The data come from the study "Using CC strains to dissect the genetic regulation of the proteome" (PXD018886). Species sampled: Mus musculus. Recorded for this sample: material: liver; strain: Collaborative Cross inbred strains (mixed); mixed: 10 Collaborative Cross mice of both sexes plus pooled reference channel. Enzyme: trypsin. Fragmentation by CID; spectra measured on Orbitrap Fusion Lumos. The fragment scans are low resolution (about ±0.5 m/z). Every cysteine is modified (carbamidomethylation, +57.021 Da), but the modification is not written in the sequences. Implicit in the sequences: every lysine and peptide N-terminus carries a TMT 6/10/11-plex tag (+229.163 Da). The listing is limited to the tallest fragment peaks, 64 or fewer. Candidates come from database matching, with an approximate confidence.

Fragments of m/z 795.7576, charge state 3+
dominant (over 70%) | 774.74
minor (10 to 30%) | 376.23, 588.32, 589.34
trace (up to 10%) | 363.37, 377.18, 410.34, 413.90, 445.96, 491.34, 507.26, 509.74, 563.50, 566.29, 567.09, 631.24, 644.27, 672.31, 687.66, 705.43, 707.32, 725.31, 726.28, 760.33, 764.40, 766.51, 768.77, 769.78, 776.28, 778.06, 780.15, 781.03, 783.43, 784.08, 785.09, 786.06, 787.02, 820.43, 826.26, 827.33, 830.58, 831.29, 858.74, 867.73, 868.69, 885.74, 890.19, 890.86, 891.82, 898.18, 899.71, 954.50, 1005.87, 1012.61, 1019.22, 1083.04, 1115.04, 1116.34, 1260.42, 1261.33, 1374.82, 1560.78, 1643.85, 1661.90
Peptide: TNQVM[Oxidation]AQIELWTHPDK
P(correct): 99%
Mods: oxidation on M5 | Formula: C100[13C]8H171N25[15N]2O31S | Share of listed intensity explained: 56% | Bond coverage: 9 of 15 | Precursor neutral mass: 2384.251 Da | Termini: one end was not made by the enzyme | Order not fixed by the main ion series: T1-V4, A6-E9
Marked peaks:
376.23  y1
491.34  y2
588.32  y3
725.31  y4
363.37  y4++
826.26  y5
413.90  y5++
1012.61  y6
563.50  y7++
784.08  y11++
672.31  b4
899.71  b13++
774.74  y11-H2O++
377.18  y1 13C
726.28  y4 13C
827.33  y5 13C